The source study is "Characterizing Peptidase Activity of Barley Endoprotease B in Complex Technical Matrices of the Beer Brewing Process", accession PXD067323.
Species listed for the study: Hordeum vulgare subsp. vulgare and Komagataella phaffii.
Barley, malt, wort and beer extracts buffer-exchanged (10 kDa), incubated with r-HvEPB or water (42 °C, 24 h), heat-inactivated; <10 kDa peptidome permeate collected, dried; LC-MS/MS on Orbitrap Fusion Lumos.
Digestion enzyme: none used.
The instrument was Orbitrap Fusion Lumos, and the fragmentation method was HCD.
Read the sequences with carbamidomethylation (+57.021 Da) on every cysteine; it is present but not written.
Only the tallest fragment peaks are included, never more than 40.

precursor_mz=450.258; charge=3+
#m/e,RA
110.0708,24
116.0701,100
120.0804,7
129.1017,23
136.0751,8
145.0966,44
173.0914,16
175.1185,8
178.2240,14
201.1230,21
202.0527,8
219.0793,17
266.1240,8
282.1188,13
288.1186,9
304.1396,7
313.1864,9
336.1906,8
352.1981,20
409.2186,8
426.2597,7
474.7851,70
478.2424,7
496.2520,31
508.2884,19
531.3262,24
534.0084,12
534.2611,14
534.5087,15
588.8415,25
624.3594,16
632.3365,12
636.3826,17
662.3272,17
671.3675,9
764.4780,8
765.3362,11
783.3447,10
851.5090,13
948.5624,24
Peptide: TADLPSKKGYLR (0.99)
Monoisotopic mass: 1347.7510 Da; Matched intensity: 43%; Backbone bonds with an ion: 9 of 11; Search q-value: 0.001; Protein match: Peroxiredoxin (LOC123425099, A0A8I6WHE5); Species: Hordeum vulgare
Fragment annotation: 175.1185 [y1], 508.2884 [y4], 636.3826 [y5], 764.4780 [y6], 851.5090 [y7], 426.2597 [y7++], 948.5624 [y8], 474.7851 [y8++], 531.3262 [y9++], 588.8415 [y10++], 624.3594 [y11++], 173.0914 [b2], 288.1186 [b3], 145.0966 [a2], 313.1864 [internal PSK], 136.0751 [imm Y]